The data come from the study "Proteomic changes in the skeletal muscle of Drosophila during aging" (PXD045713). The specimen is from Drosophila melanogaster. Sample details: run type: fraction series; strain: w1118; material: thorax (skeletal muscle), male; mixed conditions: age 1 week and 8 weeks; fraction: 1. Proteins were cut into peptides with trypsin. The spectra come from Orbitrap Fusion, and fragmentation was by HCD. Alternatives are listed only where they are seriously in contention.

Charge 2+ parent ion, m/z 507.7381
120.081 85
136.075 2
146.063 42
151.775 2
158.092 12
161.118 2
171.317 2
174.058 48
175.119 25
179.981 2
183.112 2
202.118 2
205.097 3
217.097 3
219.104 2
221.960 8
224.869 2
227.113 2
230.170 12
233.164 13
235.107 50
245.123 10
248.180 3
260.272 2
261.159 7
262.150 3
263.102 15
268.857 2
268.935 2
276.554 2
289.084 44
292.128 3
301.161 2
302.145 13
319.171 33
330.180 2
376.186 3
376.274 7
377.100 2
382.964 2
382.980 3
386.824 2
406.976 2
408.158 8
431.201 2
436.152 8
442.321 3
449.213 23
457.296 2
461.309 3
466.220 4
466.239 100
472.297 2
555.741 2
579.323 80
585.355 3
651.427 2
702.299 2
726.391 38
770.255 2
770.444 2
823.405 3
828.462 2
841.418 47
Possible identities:
1. (+42.01)-MDFLFGSR	0.99
Mods: acetylation on the N-terminus
Formula: C46H67N11O13S
Theoretical neutral mass: 1013.4641 Da
Error: -2.4 ppm
Matched intensity: 87%
Bonds covered: 7 of 7
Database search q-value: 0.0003
Protein match: MOB kinase activator-like 1 (mats, Q95RA8)
Residues: 1-8
Protein's organism: Drosophila melanogaster
Observed mass: 1013.462 Da
Order taken from the database: none
Marked peaks:
120.081 85 Imm-F
136.075 2 unknown
146.063 42 a1
151.775 2 unknown
158.092 12 y1-NH3
161.118 2 unknown
171.317 2 unknown
174.058 48 b1
175.119 25 y1
179.981 2 unknown
183.112 2 unknown
202.118 2 unknown
205.097 3 int FG
217.097 3 unknown
219.104 2 unknown
221.960 8 unknown
224.869 2 unknown
227.113 2 unknown
230.170 12 unknown
233.164 13 int FL-CO
235.107 50 int DF-CO
245.123 10 y2-NH3
248.180 3 unknown
260.272 2 unknown
261.159 7 int FL
262.150 3 y2
263.102 15 int DF
268.857 2 unknown
268.935 2 unknown
276.554 2 unknown
289.084 44 b2
292.128 3 int FGS
301.161 2 y3-H2O
302.145 13 y3-NH3
319.171 33 y3
330.180 2 unknown
376.186 3 int DFL
376.274 7 unknown
377.100 2 unknown
382.964 2 unknown
382.980 3 unknown
386.824 2 unknown
406.976 2 unknown
408.158 8 a3
431.201 2 unknown
436.152 8 b3
442.321 3 unknown
449.213 23 y4-NH3
457.296 2 unknown
461.309 3 unknown
466.220 4 unknown
466.239 100 y4
472.297 2 unknown
555.741 2 unknown
579.323 80 y5
585.355 3 unknown
651.427 2 unknown
702.299 2 unknown
726.391 38 y6
770.255 2 unknown
770.444 2 unknown
823.405 3 y7-H2O
828.462 2 unknown
841.418 47 y7